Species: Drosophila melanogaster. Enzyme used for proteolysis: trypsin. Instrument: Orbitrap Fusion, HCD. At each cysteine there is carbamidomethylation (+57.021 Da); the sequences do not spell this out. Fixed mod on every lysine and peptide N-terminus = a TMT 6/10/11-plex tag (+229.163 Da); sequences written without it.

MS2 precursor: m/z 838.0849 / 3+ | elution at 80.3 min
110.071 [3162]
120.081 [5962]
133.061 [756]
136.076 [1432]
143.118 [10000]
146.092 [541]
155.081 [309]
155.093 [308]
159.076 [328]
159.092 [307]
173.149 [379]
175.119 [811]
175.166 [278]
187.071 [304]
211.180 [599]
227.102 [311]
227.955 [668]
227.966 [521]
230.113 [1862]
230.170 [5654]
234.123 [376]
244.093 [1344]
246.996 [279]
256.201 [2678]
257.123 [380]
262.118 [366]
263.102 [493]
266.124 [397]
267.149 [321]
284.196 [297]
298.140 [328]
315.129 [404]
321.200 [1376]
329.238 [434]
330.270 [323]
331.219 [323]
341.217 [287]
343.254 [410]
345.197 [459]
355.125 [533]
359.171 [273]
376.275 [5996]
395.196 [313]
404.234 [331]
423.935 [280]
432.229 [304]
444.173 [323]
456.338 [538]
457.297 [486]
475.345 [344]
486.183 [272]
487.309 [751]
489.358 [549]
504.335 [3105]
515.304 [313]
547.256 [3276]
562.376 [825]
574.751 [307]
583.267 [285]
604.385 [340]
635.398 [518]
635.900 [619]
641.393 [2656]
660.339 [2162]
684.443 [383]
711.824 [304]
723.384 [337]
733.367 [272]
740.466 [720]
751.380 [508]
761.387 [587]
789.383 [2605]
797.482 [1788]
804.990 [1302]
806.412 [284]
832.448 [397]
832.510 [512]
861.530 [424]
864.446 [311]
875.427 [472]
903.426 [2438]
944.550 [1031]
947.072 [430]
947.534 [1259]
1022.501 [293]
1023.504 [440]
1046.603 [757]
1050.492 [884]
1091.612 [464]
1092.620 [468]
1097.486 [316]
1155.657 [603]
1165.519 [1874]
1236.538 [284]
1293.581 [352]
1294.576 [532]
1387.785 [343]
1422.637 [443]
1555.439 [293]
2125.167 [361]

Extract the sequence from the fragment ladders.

The neutral mass of the precursor (m/z 838.0849, 3+) is 2511.233 Da.

Take water plus a proton (19.018) as the start and read the y series from the C-terminus:
y1 376.275: +357.257 = K(+229.16)
y2 504.335: +128.060 = Q
y3 641.393: +137.058 = H
y4 740.466: +99.073 = V
y5 797.482: +57.016 = G
y6 944.550: +147.068 = F
y7 1091.612: +147.062 = F
Step from the last y ion to MH+: 1420.63 = a gap, not read here

b series read N-terminus first; origin at a proton (1.007):
b1 345.197: +344.190 = D with the terminal +229.16
b2 432.229: +87.032 = S
b3 547.256: +115.027 = D
b4 660.339: +113.083 = L/I
b5 789.383: +129.044 = E
b6 903.426: +114.043 = N
b7 1050.492: +147.066 = F
b8 1165.519: +115.027 = D
b9 1293.581: +128.062 = Q

The complement of y 1091.612 lies 128.05 from b 1293.581: Q

The peptide that matches is DSDLENFDQQFFGVHQK, with a calculated mass of 2511.244 Da. The ladders do not distinguish L from I.

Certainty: high, 99%
Peak identities: {"376.275": "y1", "504.335": "y2", "641.393": "y3", "321.200": "y3++", "740.466": "y4", "797.482": "y5", "944.550": "y6", "1091.612": "y7", "345.197": "b1", "432.229": "b2", "547.256": "b3", "660.339": "b4", "789.383": "b5", "903.426": "b6", "1050.492": "b7", "1165.519": "b8", "1293.581": "b9", "487.309": "y2-NH3", "404.234": "a2", "761.387": "a5", "875.427": "a6", "1022.501": "a7", "234.123": "internal NF-CO", "244.093": "internal EN", "257.123": "internal QQ", "262.118": "internal NF", "263.102": "internal FD", "266.124": "internal HQ", "110.071": "H immonium", "120.081": "F immonium", "230.170": "intact tag", "1092.620": "y7 13C", "1294.576": "b9 13C"}